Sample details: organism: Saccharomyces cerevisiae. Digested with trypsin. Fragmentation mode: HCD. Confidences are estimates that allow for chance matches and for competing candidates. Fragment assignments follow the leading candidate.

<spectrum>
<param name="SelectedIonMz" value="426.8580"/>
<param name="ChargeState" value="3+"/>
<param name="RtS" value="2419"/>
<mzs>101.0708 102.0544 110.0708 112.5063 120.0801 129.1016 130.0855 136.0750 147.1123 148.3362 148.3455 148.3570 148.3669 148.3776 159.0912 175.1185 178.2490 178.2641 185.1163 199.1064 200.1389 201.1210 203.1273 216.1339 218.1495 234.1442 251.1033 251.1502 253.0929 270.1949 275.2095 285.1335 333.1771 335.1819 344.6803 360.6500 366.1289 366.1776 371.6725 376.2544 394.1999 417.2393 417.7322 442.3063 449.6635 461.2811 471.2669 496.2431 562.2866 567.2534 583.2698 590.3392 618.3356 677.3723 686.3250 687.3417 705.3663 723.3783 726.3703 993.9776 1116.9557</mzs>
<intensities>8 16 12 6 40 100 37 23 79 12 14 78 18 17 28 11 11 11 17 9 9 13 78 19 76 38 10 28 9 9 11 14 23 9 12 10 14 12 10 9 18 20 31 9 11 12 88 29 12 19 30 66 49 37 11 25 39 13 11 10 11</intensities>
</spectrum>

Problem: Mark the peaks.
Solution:
- y1, 147.1123
- y2, 218.1495
- y3, 333.1771
- y4, 496.2431
- y5, 583.2698
- b2, 251.1502
- b3, 366.1776
- b5, 567.2534
- y1-H2O, 129.1016
- y1-NH3, 130.0855
- y2-H2O, 200.1389
- y2-NH3, 201.1210
- int(SYD), 366.1289
- immonium E, 102.0544
- immonium H, 110.0708
- immonium Y, 136.0750

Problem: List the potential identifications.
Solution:
- LHDSNESYDAK, 0.99

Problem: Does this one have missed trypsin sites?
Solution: No missed cleavages.

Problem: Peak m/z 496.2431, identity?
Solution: That's y4 at m/z 496.2431, in other words the last 4 residues (YDAK), charge 1+.

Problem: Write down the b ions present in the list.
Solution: b2, b3 and b5.

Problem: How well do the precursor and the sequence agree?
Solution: The computed m/z is 426.8581; the error is therefore -0.2 ppm.